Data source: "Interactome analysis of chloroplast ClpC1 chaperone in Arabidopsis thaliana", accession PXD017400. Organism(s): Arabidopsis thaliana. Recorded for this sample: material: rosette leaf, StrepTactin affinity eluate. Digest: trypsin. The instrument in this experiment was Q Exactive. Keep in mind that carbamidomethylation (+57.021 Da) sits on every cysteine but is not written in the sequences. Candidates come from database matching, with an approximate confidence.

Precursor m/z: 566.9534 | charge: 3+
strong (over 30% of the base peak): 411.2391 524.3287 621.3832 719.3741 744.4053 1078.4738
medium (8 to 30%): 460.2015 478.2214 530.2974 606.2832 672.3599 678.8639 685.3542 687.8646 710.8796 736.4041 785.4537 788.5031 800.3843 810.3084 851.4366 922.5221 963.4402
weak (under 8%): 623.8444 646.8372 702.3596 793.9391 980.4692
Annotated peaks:
- y3, 411.2391
- b4, 478.2214
- y4, 524.3287
- b5, 606.2832
- y5, 621.3832
- y11²⁺, 646.8372
- b6-NH3, 702.3596
- y12²⁺, 710.8796
- b6, 719.3741
- y6, 736.4041
- y7, 851.4366
- b8, 963.4402
- y8, 980.4692
- b9, 1078.4738
Possible sequences:
#1 DYKAQLEDDPIVHR (0.99)
Precursor mass error: +0.6 ppm | Explained intensity: 70% | Bond coverage: 10 of 13 | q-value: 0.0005 | Neutral mass: 1697.838 Da | Stretches of unproven order: D1-Y2, V12-R14